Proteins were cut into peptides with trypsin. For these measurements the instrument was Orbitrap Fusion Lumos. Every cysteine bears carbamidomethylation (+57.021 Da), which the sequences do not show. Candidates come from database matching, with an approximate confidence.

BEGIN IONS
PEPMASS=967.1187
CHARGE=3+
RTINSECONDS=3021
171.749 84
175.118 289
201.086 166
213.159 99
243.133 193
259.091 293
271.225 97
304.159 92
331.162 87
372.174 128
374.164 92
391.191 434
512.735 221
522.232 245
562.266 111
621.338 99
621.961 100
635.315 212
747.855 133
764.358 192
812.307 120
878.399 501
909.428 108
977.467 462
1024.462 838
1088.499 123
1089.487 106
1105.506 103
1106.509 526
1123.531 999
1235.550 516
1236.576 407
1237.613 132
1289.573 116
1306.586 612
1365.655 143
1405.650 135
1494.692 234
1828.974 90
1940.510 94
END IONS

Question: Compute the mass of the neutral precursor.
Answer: With 1.00728 as the proton mass, (m/z − 1.00728) × 3 = 2898.334 Da.

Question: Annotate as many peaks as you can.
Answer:
175.118 → y1
304.159 → y2
391.191 → y3
522.232 → y4
635.315 → y5
764.358 → y6
878.399 → y7
977.467 → y8
1106.509 → y9
1235.550 → y10
1306.586 → y11
1405.650 → y12
213.159 → b2
1024.462 → b9
512.735 → b9^2
1123.531 → b10
562.266 → b10^2
1365.655 → b12
1494.692 → b13
747.855 → b13^2
374.164 → y3-NH3
1088.499 → y9-H2O
1089.487 → y9-NH3
201.086 → internal-AE
243.133 → internal-IE
259.091 → internal-EE
372.174 → internal-IEE

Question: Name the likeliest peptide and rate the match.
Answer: VLTNHTNEDVIEEVAEEVNELMSER (confidence 0.99)

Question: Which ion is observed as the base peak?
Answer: Peak at m/z 1123.531, assigned b10: the first 10 residues (VLTNHTNEDV), charge 1+.